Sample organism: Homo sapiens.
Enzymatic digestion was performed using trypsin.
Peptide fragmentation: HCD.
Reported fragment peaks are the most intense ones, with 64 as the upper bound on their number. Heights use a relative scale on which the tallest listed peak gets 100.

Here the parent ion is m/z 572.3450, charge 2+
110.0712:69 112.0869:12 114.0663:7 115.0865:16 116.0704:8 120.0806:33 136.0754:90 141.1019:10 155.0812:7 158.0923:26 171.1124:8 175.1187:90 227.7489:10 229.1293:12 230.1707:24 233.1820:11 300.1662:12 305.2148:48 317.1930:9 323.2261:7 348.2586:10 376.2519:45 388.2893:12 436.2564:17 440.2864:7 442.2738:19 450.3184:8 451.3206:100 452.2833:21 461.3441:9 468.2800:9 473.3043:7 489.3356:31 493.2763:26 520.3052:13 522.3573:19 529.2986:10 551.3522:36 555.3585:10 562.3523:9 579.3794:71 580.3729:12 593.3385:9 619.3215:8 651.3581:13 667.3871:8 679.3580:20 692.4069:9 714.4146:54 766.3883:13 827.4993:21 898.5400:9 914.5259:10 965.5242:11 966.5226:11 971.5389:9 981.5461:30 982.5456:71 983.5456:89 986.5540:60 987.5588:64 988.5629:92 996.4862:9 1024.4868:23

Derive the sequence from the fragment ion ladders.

Given a precursor m/z of 572.3450 and a charge of 2+, the neutral mass equals 1142.675 Da.

y ladder from the C-terminus, baseline water + proton = 19.018:
y1 175.1187: +156.1009 = R
y3 317.1930: +142.0743 = perhaps A + A
y5 593.3385: +276.1455 = perhaps L/I + Y (order unknown)
y6 692.4069: +99.0684 = V
Last y ion to whole peptide (MH+): 451.28 = F with the terminal +304.21

b series, read from the N-terminus, starting from a proton (1.007):
b1 452.2833: +451.2760 = F with the terminal +304.21
b2 551.3522: +99.0689 = V
b3 714.4146: +163.0624 = Y
b4 827.4993: +113.0847 = L/I
b5 898.5400: +71.0407 = A
Gap from the last b ion to MH+ - H2O: 227.13 = perhaps A + R, or L/I + N, or Q + V (order unknown)

From b 898.5400, y 175.1187 and the neutral mass: 71.03 = A

Sequence matched: [TMTpro]-FVYIAAR (theoretical mass 1142.677 Da). The ladders do not distinguish L from I.

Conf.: very strong
Peak labels: 112.0869 [immonium R-NH3], 120.0806 [immonium F], 136.0754 [immonium Y], 158.0923 [y1-NH3], 175.1187 [y1], 229.1293 [y2-NH3], 300.1662 [y3-NH3], 305.2148 [cleaved tag], 317.1930 [y3], 452.2833 [b1], 551.3522 [b2], 593.3385 [y5], 692.4069 [y6], 714.4146 [b3], 827.4993 [b4], 898.5400 [b5]